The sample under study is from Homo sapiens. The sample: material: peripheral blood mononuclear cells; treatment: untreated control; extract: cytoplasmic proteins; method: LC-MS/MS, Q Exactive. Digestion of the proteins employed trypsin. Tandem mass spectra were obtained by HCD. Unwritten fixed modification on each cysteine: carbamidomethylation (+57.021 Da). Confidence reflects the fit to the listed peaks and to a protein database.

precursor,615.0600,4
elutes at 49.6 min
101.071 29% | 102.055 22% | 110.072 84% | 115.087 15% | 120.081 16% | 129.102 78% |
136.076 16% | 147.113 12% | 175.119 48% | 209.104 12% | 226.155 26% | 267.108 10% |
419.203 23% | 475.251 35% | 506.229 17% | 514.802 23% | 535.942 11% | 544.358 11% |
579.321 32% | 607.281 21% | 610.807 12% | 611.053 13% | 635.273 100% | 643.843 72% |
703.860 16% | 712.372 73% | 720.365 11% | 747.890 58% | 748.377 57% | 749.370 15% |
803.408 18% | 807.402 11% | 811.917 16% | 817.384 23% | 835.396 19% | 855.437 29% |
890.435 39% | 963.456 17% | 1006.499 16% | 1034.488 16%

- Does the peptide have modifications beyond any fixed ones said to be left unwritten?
  Modifications to report: none.

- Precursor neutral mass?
  A neutral mass of 2456.211 Da follows from (m/z − 1.00728) × 4.

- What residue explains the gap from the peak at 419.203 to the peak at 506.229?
  The spacing of 87.026 matches serine (S), whose residue mass is 87.032.

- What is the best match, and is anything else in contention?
  RFDSELSQAHEEAQREKLQR (confidence 99%)

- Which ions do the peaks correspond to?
  imm. Q (101.071), imm. E (102.055), imm. H (110.072), imm. F (120.081), y1 (175.119), int(AH) (209.104), int(HE) (267.108), b3 (419.203), y11^3 (475.251), b4 (506.229), y8^2 (514.802), y4 (544.358), y9^2 (579.321), a5 (607.281), precursor-NH3^4 (610.807), precursor-NH3^4 isotope (611.053), b5 (635.273), y10^2 (643.843), y11-NH3^2 (703.860), y11^2 (712.372), y12^2 (747.890), y13-NH3^2 (803.408), a7 (807.402), y13^2 (811.917), b7-H2O (817.384), b7 (835.396), y14^2 (855.437), b8 (963.456), a9 (1006.499), b9 (1034.488)

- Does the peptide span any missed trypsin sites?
  3; cleavage was missed after R1, R15 and K17.

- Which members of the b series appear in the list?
  b3, b4, b5, b7, b8 and b9.

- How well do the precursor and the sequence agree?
  Taking 615.0612 as the calculated m/z, the error equals -1.9 ppm.